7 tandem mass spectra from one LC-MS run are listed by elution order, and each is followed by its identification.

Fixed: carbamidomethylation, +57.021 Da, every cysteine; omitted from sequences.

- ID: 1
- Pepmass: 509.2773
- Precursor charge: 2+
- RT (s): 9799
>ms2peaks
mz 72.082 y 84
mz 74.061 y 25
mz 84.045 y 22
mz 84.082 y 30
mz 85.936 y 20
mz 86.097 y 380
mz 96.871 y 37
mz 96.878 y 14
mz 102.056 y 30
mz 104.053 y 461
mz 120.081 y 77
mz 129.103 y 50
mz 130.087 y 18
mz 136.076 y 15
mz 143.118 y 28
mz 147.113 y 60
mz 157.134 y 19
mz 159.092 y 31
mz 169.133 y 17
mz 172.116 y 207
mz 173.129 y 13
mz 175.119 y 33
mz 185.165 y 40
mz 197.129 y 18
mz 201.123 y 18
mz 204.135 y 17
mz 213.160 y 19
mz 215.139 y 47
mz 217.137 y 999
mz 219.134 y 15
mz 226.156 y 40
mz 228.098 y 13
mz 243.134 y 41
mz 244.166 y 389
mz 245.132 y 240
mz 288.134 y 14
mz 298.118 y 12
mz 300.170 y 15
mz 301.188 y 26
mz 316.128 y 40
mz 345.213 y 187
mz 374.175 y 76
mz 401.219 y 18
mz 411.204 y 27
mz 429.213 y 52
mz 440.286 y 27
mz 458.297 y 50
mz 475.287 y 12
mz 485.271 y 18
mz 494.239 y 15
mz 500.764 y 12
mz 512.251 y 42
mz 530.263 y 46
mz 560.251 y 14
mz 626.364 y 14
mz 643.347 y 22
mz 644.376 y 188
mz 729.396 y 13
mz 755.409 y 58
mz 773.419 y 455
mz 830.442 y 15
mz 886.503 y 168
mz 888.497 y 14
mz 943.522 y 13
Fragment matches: 147.113 is y1; 244.166 is y2; 345.213 is y3; 458.297 is y4; 644.376 is y5; 773.419 is y6; 886.503 is y7; 245.132 is b2; 374.175 is b3; 560.251 is b4; 129.103 is y1-H2O; 130.087 is y1-NH3; 226.156 is y2-H2O; 440.286 is y4-H2O; 626.364 is y5-H2O; 755.409 is y6-H2O; 217.137 is a2; 500.764 is p-NH3++; 197.129 is LT-H2O internal; 215.139 is LT internal; 243.134 is LE internal; 288.134 is EW-CO internal; 298.118 is EW-H2O internal; 300.170 is WL internal; 316.128 is EW internal; 401.219 is WLT internal; 411.204 is LEW-H2O internal; 429.213 is LEW internal; 530.263 is EWLT internal; 74.061 is imm T; 84.045 is imm E-H2O; 84.082 is imm K-NH3; 86.097 is imm L/I; 102.056 is imm E; 104.053 is imm M; 159.092 is imm W
Suggested sequence: MLEWLTPK (0.99)
Precursor mass error: +3.5 ppm | Intensity explained: 83% | Bonds covered: 7 of 7

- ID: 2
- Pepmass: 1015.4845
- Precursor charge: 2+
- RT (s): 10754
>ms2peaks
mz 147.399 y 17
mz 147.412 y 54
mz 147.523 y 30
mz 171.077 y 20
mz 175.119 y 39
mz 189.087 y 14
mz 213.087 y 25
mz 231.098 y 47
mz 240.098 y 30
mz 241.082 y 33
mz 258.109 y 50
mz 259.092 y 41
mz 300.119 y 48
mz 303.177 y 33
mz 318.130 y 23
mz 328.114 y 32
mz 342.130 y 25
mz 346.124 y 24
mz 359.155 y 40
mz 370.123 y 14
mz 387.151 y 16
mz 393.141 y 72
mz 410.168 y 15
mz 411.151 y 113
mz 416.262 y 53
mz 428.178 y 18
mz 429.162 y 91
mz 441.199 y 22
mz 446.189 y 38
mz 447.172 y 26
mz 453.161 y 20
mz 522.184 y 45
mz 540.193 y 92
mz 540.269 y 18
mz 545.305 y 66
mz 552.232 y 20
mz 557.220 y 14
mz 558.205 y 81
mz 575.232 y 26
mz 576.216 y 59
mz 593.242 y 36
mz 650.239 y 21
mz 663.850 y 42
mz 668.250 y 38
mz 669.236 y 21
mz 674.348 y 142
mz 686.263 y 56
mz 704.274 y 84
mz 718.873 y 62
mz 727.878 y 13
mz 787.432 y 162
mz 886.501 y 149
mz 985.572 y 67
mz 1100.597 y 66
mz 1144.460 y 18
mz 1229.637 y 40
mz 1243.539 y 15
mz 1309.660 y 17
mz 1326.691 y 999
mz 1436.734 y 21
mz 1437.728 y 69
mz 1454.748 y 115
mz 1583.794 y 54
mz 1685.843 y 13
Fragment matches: 175.119 is y1; 303.177 is y2; 416.262 is y3; 545.305 is y4; 674.348 is y5; 787.432 is y6; 886.501 is y7; 985.572 is y8; 1100.597 is y9; 1229.637 is y10; 1326.691 is y11; 663.850 is y11++; 1454.748 is y12; 727.878 is y12++; 1583.794 is y13; 259.092 is b2; 346.124 is b3; 447.172 is b4; 576.216 is b5; 704.274 is b6; 1144.460 is b10; 1243.539 is b11; 1309.660 is y11-NH3; 1436.734 is y12-H2O; 1437.728 is y12-NH3; 718.873 is y12-H2O++; 241.082 is b2-H2O; 328.114 is b3-H2O; 429.162 is b4-H2O; 558.205 is b5-H2O; 686.263 is b6-H2O; 231.098 is a2; 318.130 is a3; 171.077 is ST-H2O internal; 189.087 is ST internal; 240.098 is EQ-H2O internal; 258.109 is EQ internal; 342.130 is PED internal; 359.155 is TEQ internal; 441.199 is PEDV internal; 446.189 is STEQ internal; 540.269 is PEDVV internal
Suggested sequence: EESTEQPEDVVIEELQR (0.99)
Precursor mass error: +2.8 ppm | Intensity explained: 80% | Bonds covered: 15 of 16

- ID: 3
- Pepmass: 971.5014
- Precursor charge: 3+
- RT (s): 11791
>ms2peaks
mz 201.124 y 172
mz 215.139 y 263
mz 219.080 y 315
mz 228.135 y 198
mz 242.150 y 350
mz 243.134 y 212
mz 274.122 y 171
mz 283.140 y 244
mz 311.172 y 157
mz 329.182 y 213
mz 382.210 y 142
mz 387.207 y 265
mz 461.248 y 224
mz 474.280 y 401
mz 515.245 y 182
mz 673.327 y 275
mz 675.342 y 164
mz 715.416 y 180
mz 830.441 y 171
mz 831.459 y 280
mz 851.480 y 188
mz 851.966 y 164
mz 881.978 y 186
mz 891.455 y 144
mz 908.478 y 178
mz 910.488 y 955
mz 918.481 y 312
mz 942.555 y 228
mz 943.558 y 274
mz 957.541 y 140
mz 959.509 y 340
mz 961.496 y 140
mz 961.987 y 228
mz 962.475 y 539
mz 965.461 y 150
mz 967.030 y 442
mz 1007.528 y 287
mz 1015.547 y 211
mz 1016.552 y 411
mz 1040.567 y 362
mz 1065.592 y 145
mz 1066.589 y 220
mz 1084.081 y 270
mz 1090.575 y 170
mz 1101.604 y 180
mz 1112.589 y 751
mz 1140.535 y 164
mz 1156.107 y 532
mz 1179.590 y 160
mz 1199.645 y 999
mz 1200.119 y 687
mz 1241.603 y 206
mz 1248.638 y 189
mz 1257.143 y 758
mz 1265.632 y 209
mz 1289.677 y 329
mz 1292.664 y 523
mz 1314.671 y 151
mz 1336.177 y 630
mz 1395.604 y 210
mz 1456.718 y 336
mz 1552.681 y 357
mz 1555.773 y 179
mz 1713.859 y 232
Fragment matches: 474.280 is y4; 1007.528 is y9; 881.978 is y17++; 910.488 is y18++; 967.030 is y19++; 1040.567 is y20++; 1084.081 is y21++; 1112.589 is y22++; 1156.107 is y23++; 1257.143 is y25++; 1292.664 is y26++; 1336.177 is y27++; 242.150 is b3; 329.182 is b4; 515.245 is b6; 311.172 is b4-H2O; 382.210 is b5-H2O; 201.124 is SL internal; 215.139 is EL-CO internal; 228.135 is IGG internal; 243.134 is EL internal
Suggested sequence: AAVSADSSGSFIGGGELASLKSFIADGNKR (0.90)
Precursor mass error: +5.1 ppm | Intensity explained: 42% | Bonds covered: 13 of 29

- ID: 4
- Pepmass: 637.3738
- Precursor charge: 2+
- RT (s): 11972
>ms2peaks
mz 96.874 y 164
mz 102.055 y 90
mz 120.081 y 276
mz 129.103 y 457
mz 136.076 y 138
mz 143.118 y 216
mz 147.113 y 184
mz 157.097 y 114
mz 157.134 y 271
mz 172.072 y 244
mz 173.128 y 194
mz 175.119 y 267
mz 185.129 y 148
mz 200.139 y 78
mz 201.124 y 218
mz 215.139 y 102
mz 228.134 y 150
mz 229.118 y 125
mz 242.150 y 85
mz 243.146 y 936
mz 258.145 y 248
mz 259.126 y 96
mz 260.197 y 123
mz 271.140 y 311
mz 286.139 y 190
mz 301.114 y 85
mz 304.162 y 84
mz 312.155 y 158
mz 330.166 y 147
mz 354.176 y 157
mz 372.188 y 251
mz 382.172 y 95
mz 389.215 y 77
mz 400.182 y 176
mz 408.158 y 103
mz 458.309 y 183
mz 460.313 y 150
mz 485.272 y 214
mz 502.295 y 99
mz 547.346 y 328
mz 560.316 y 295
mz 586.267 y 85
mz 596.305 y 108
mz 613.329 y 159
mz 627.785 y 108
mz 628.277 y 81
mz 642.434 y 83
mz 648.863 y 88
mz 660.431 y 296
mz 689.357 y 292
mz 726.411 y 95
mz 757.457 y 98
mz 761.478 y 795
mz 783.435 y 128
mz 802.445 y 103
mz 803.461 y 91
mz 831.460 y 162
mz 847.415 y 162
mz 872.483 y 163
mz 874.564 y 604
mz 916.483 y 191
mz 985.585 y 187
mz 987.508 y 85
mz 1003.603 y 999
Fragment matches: 147.113 is y1; 260.197 is y2; 460.313 is y4; 547.346 is y5; 660.431 is y6; 761.478 is y7; 874.564 is y8; 1003.603 is y9; 172.072 is b3; 271.140 is b4; 400.182 is b5; 129.103 is y1-H2O; 985.585 is y9-H2O; 382.172 is b5-H2O; 596.305 is b7-H2O; 243.146 is a4; 372.188 is a5; 286.139 is GVE internal; 102.055 is imm E
Suggested sequence: GGGVELTLSSLLK (0.99)
Precursor mass error: +3.2 ppm | Intensity explained: 49% | Bonds covered: 9 of 12

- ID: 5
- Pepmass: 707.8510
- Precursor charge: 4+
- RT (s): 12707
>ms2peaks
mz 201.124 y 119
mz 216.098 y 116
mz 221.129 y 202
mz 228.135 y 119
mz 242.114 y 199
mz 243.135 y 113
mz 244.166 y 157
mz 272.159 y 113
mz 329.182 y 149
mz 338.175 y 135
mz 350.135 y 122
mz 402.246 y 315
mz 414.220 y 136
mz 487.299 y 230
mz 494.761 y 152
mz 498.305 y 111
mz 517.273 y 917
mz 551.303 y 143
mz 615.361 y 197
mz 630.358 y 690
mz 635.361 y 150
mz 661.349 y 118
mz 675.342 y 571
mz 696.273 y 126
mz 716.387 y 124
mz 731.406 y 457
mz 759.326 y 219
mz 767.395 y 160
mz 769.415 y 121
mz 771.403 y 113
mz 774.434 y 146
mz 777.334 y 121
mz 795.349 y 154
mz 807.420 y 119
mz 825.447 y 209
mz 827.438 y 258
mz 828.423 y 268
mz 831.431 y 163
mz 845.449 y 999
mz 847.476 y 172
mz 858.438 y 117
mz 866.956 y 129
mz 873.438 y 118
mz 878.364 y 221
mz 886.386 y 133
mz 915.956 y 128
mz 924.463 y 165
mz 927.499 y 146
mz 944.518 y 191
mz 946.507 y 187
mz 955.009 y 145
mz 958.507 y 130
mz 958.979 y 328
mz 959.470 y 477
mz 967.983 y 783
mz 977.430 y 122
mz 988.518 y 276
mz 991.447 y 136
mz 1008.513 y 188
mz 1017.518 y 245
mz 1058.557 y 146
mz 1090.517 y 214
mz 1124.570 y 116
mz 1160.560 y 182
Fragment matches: 402.246 is y3; 517.273 is y4; 630.358 is y5; 731.406 is y6; 845.449 is y7; 944.518 is y8; 866.956 is y14++; 924.463 is y15++; 967.983 is y16++; 1017.518 is y17++; 1124.570 is y19++; 795.349 is b8; 886.386 is b16++; 827.438 is y7-H2O; 828.423 is y7-NH3; 414.220 is y7-H2O++; 927.499 is y8-NH3; 858.438 is y14-NH3++; 915.956 is y15-NH3++; 958.979 is y16-H2O++; 959.470 is y16-NH3++; 1008.513 is y17-H2O++; 242.114 is b3-H2O; 216.098 is NT internal; 228.135 is QV internal; 243.135 is EL internal; 329.182 is NTL internal; 350.135 is SFD internal
Suggested sequence: ASTSSFDVVSDFDRQELVNTLDQVR (0.99)
Precursor mass error: +4.4 ppm | Intensity explained: 57% | Bonds covered: 12 of 24

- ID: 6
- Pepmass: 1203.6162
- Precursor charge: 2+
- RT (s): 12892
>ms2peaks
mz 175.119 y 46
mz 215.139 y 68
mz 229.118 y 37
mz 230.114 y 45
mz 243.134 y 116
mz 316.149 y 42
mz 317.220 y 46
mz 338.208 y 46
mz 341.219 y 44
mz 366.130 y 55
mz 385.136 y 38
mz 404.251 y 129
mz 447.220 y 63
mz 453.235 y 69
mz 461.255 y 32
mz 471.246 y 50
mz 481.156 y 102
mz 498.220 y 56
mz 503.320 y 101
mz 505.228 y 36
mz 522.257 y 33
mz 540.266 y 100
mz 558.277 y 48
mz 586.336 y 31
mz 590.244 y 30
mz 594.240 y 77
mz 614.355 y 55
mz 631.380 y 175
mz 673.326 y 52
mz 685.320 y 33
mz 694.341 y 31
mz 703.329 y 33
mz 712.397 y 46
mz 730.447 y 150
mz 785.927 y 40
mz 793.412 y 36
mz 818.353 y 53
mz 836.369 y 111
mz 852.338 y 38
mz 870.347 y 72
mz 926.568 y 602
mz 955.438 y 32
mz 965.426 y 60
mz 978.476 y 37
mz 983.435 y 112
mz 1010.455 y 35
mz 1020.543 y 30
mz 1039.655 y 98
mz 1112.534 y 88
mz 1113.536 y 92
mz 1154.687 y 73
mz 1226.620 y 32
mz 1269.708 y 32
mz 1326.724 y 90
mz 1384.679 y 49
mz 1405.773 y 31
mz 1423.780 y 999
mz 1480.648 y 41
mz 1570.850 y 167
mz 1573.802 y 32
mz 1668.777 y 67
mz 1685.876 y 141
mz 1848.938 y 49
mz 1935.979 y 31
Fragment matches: 317.220 is y3; 404.251 is y4; 503.320 is y5; 631.380 is y6; 730.447 is y7; 926.568 is y9; 1039.655 is y10; 1154.687 is y11; 1269.708 is y12; 1326.724 is y13; 1423.780 is y14; 712.397 is y14++; 1570.850 is y15; 785.927 is y15++; 1685.876 is y16; 1848.938 is y17; 1935.979 is y18; 243.134 is b2; 471.246 is b4; 558.277 is b5; 836.369 is b7; 983.435 is b8; 1480.648 is b13; 614.355 is y6-NH3; 1405.773 is y14-H2O; 338.208 is b3-H2O; 453.235 is b4-H2O; 540.266 is b5-H2O; 703.329 is b6-H2O; 818.353 is b7-H2O; 965.426 is b8-H2O; 215.139 is a2; 955.438 is a8; 229.118 is LD internal; 316.149 is LDS internal; 366.130 is DSY internal; 385.136 is PGDD internal; 481.156 is DSYD internal; 498.220 is PGDDI internal
Suggested sequence: ELLDSYDFPGDDIPVVQVSGLK (0.90)
Precursor mass error: +7.3 ppm | Intensity explained: 79% | Bonds covered: 16 of 21

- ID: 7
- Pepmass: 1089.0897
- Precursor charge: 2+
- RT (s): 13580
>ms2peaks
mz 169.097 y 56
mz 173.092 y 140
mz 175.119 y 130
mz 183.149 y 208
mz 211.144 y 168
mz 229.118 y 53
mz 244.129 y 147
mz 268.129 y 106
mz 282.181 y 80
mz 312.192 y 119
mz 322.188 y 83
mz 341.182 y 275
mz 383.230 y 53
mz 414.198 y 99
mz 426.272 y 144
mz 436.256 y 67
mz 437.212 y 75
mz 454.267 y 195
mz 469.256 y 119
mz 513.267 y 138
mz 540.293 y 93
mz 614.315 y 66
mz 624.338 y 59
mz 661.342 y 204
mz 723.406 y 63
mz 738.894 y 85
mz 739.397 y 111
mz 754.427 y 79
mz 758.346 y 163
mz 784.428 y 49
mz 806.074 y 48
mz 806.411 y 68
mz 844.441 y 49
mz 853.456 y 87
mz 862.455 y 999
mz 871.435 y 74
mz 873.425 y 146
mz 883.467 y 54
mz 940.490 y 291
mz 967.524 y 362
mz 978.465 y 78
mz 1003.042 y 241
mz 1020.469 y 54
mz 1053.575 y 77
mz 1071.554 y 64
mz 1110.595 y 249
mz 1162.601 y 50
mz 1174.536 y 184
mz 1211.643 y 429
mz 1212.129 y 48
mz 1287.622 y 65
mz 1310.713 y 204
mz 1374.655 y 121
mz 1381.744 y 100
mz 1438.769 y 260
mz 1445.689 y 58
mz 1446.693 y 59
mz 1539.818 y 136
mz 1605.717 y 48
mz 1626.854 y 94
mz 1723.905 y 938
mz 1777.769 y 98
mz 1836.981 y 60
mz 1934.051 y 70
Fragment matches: 175.119 is y1; 322.188 is y2; 469.256 is y3; 540.293 is y4; 754.427 is y6; 883.467 is y7; 940.490 is y8; 1053.575 is y9; 1110.595 is y10; 1211.643 is y11; 1310.713 is y12; 1381.744 is y13; 1438.769 is y14; 1539.818 is y15; 1626.854 is y16; 1723.905 is y17; 862.455 is y17++; 1836.981 is y18; 1934.051 is y19; 967.524 is y19++; 1003.042 is y20++; 173.092 is b2; 244.129 is b3; 341.182 is b4; 454.267 is b5; 739.397 is b8; 853.456 is y17-H2O++; 436.256 is b5-H2O; 426.272 is a5; 169.097 is AP internal; 183.149 is PL-CO internal; 211.144 is PL internal; 282.181 is APL internal; 414.198 is PSTGA internal; 513.267 is PSTGAV internal
Suggested sequence: TAAPLPSTGAVTGLGETLAFFR (0.99)
Precursor mass error: +5.5 ppm | Intensity explained: 74% | Bonds covered: 19 of 21
Likely co-fragmented peptide: AGISAGDCASLSSEIGTYFDR/2 at m/z 1088.99, with 437.212 is y3; 758.346 is y6; 871.435 is y7; 1174.536 is y10; 1287.622 is y11; 1374.655 is y12; 1445.689 is y13; 1605.717 is y14; 1777.769 is y16

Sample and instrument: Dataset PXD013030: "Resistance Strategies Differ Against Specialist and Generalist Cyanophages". Recorded for this sample: organism: Synechococcus; treatment: cyanophage infection. Digestion enzyme: trypsin. Measured on Q Exactive (HCD).